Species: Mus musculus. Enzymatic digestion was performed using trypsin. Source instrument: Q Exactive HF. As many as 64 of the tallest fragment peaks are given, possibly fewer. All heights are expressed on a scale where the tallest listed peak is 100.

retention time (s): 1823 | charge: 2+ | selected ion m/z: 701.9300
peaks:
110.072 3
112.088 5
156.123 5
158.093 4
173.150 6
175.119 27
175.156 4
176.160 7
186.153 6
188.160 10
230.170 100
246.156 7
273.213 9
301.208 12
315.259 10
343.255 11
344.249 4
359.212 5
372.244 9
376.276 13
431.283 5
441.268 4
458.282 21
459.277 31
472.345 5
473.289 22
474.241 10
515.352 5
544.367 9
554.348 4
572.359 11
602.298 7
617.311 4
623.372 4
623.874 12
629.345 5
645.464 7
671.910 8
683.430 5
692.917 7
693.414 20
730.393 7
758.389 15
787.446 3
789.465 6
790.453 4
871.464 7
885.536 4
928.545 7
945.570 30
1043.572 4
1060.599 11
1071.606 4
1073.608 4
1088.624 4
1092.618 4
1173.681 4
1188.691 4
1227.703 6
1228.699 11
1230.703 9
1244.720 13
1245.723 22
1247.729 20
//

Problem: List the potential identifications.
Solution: [TMT6plex]-LDGNEIK[TMT6plex]R
Match confidence: confident

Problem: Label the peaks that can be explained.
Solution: immonium R-NH3 112.088, y(1)-NH3 158.093, y(1) 175.119, cleaved tag 230.170, a(1) 315.259, b(1) 343.255, b(2) 458.282, y(6)²⁺ 473.289, y(2)-NH3 515.352, b(4) 629.345, y(3) 645.464, parent-H2O²⁺ 692.917, parent-NH3²⁺ 693.414, a(5) 730.393, b(5) 758.389, y(6)-NH3 928.545, y(6) 945.570, y(7)-NH3 1043.572, y(7) 1060.599

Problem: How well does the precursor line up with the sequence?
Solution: That is an error of +7.8 ppm, since the calculated m/z is 701.9246.

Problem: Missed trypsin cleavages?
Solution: The enzyme failed to cut after K7, giving a count of 1.

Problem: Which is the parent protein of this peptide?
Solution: Fibromodulin (Fmod, P50608), residues 350 to 357.

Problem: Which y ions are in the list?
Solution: y1, y3, y6 and y7.